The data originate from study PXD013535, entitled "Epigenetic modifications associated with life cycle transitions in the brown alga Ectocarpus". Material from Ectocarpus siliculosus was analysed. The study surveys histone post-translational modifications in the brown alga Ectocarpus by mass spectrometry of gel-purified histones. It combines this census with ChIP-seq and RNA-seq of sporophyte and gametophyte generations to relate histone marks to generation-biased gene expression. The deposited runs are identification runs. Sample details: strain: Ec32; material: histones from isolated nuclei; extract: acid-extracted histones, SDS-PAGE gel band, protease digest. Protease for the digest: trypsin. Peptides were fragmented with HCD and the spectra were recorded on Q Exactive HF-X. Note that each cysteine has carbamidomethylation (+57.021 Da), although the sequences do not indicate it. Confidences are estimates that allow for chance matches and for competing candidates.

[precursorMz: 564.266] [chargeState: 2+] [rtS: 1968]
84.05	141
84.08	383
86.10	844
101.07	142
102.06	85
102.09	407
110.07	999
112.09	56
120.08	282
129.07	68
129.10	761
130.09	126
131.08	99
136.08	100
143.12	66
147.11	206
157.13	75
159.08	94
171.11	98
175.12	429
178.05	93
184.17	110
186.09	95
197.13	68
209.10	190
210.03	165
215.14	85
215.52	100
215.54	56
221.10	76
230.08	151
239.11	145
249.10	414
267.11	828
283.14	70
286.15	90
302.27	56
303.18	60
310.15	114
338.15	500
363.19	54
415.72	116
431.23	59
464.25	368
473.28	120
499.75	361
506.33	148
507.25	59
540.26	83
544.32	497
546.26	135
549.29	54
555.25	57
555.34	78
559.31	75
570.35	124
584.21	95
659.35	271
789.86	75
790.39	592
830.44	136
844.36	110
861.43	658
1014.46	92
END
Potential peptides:
1. [Acetyl]-SHAMDAGIQR - 99%
Modified residues: acetylation on the N-terminus; Elemental formula: C45H74N16O16S; Protein match: Arf-GAP domain-containing protein (Esi_0018_0046, D7FNH5); Position in protein: 2-11; Species: Ectocarpus siliculosus; Residues whose order the peaks leave open: G7-I8
Peak assignments: [(84.05, "imm Q-17"), (86.10, "imm L/I"), (101.07, "imm Q"), (102.06, "a1"), (110.07, "imm H"), (112.09, "imm R-17"), (129.07, "AG internal"), (143.12, "GI-28 internal"), (171.11, "GI internal"), (175.12, "y1"), (209.10, "HA internal"), (239.11, "a2"), (249.10, "b2-18"), (267.11, "b2"), (286.15, "y2-17"), (303.18, "y2"), (310.15, "a3"), (338.15, "b3"), (473.28, "y4"), (499.75, "y9^2"), (544.32, "y5"), (584.21, "b5"), (659.35, "y6"), (790.39, "y7"), (861.43, "y8")]